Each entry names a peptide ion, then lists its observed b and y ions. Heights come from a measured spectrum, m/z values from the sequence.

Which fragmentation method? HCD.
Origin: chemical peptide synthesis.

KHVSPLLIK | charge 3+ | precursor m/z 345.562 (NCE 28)
133.584 7 b2++
147.113 999 y1
183.118 21 b3++
187.144 38 y3++
226.634 142 b4++
260.197 682 y2
266.161 442 b2
275.161 415 b5++
292.213 439 y5++
331.703 50 b6++
335.729 19 y6++
365.230 202 b3
373.281 879 y3
388.245 7 b7++
452.262 404 b4
453.792 8 y8++
486.365 414 y4
549.314 69 b5
583.418 405 y5
662.398 181 b6
670.450 55 y6
769.518 9 y7
775.482 46 b7

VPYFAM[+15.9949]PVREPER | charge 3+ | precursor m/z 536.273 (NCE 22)
175.119 52 y1
197.128 351 b2
360.192 72 b3
401.214 26 y3
441.743 26 y7++
507.260 47 b4
550.779 346 y9++
578.297 9 b5
603.802 13 b10++
624.314 519 y10++
705.845 999 y11++
716.850 30 b12++
725.333 6 b6
754.372 404 y12++

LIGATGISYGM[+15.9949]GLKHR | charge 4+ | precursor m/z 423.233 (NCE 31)
175.119 249 y1
227.175 91 b2
284.197 55 b3
305.693 61 y5++
312.178 250 y2
326.504 21 y8+++
355.515 13 y9+++
379.211 77 y6++
407.721 722 y7++
440.273 181 y3
489.253 480 y8++
513.303 218 b6
532.769 999 y9++
553.357 65 y4
589.311 17 y10++
610.378 266 y5
617.822 83 y11++
668.346 44 y12++
757.414 31 y6
814.435 159 y7
1064.531 19 y9

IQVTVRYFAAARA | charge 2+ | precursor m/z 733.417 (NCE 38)
242.150 999 b2
246.156 60 y2
317.193 63 y3
341.218 128 b3
388.230 52 y4
442.266 49 b4
459.267 78 y5
512.788 57 y9++
606.336 141 y6
676.875 70 y12++
688.893 194 b12++
697.436 107 b6
769.399 291 y7
860.499 64 b7
1007.567 244 b8
1078.604 113 b9
1149.641 109 b10
1220.679 120 b11

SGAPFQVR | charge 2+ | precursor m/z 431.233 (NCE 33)
145.061 399 b2
175.119 262 y1
216.098 148 b3
274.187 52 y2
323.687 999 y5++
359.206 34 y6++
402.246 215 y3
549.314 395 y4
646.367 793 y5
717.404 37 y6
774.426 49 y7

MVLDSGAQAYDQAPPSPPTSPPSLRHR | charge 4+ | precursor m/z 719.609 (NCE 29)
175.119 96 y1
231.116 105 b2
312.178 14 y2
344.200 20 b3
383.216 13 y10+++
415.567 155 y11+++
431.754 22 y7++
444.577 9 y12+++
459.227 24 b4
476.928 44 y13+++
509.279 811 y14+++
525.794 11 y9++
546.259 16 b5
574.320 94 y10++
603.281 18 b6
622.847 224 y11++
666.363 121 y12++
674.318 32 b7
714.889 421 y13++
763.415 999 y14++
798.934 117 y15++
802.376 56 b8
862.501 15 y7
862.963 40 y16++
873.413 102 b9
920.477 65 y17++
1002.008 22 y18++
1036.477 19 b10
1037.527 25 y19++
1151.504 19 b11
1350.599 16 b13

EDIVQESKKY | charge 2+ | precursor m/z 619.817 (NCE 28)
182.081 165 y1
245.077 999 b2
310.176 440 y2
358.161 943 b3
391.706 71 y6++
438.271 111 y3
441.240 256 y7++
457.229 203 b4
497.782 607 y8++
525.303 336 y4
529.280 212 b9++
555.295 236 y9++
585.288 97 b5
654.346 498 y5
714.330 69 b6
782.404 919 y6
801.362 40 b7
881.473 905 y7
929.457 49 b8
994.557 183 y8
1057.552 101 b9
1109.584 40 y9

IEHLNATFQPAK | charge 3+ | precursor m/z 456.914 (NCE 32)
147.113 220 y1
158.105 14 y3++
218.150 179 y2
222.134 11 y4++
243.134 29 b2
295.668 16 y5++
304.164 83 b5++
315.203 999 y3
339.682 22 b6++
346.192 11 y6++
380.193 275 b3
443.261 59 y4
463.740 12 b8++
493.277 90 b4
563.804 28 y10++
590.330 283 y5
607.320 142 b5
628.325 20 y11++
678.357 178 b6
691.377 115 y6
762.414 90 y7
779.405 59 b7
876.457 32 y8
926.473 6 b8
989.541 30 y9

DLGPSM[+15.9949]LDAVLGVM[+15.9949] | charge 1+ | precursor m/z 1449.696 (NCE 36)
166.053 295 y1
265.122 102 y2
286.140 140 b3
322.143 153 y3
383.193 82 b4
435.227 335 y4
470.225 52 b5
534.296 48 y5
617.260 999 b6
730.344 722 b7
845.371 344 b8
916.408 513 b9
1015.477 451 b10
1128.561 88 b11
1185.582 50 b12

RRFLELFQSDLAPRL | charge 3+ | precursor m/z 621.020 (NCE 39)
132.102 67 y1
157.108 83 b2++
230.643 51 b3++
287.185 58 b4++
288.203 21 y2
313.210 26 b2
342.706 8 y6++
351.706 679 b5++
385.256 216 y3
408.248 174 b6++
456.293 523 y4
460.278 13 b3
481.782 164 b7++
545.811 176 b8++
569.377 571 y5
573.362 25 b4
580.327 29 y10++
589.327 54 b9++
646.841 999 b10++
684.404 170 y6
702.405 59 b5
703.383 137 b11++
738.902 101 b12++
771.436 353 y7
787.428 28 b13++
815.489 50 b6
899.495 165 y8
962.557 36 b7
1046.563 110 y9
1159.647 38 y10
1288.690 12 y11
1548.842 11 y13